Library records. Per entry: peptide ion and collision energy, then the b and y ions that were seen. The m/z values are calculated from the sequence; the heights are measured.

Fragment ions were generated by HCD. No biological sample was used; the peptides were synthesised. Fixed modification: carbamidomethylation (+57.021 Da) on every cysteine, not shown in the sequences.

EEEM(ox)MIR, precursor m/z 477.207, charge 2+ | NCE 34
175.119; 100 <y1>
259.092; 10 <b2>
283.643; 4 <y4^2>
288.203; 65 <y2>
419.243; 41 <y3>
566.279; 39 <y4>
695.321; 44 <y5>
824.364; 7 <y6>

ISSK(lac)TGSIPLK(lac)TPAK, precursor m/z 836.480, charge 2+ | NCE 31
147.113; 9 <y1>
201.123; 16 <b2>
218.150; 58 <y2>
288.155; 34 <b3>
315.203; 46 <y3>
367.190; 1 <b7^2>
413.755; 6 <y7^2>
416.250; 26 <y4>
470.297; 5 <y8^2>
488.271; 11 <b4>
616.366; 7 <y5>
646.341; 4 <b6>
692.906; 3 <y12^2>
727.909; 1 <b13^2>
733.373; 14 <b7>
826.503; 100 <y7>
939.587; 8 <y8>
943.509; 2 <b9>
1026.619; 3 <y9>
1056.594; 3 <b10>
1083.641; 44 <y10>
1184.688; 44 <y11>
1384.805; 6 <y12>
1454.810; 1 <b13>
1558.869; 2 <y14>

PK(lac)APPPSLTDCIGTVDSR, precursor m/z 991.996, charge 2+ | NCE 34
175.119; 13 <y1>
262.151; 77 <y2>
298.176; 100 <b2>
369.213; 67 <b3>
377.178; 5 <y3>
466.266; 10 <b4>
476.246; 3 <y4>
563.319; 3 <b5>
577.294; 3 <y5>
634.315; 15 <y6>
747.400; 5 <y7>
747.404; 5 <b7>
860.488; 1 <b8>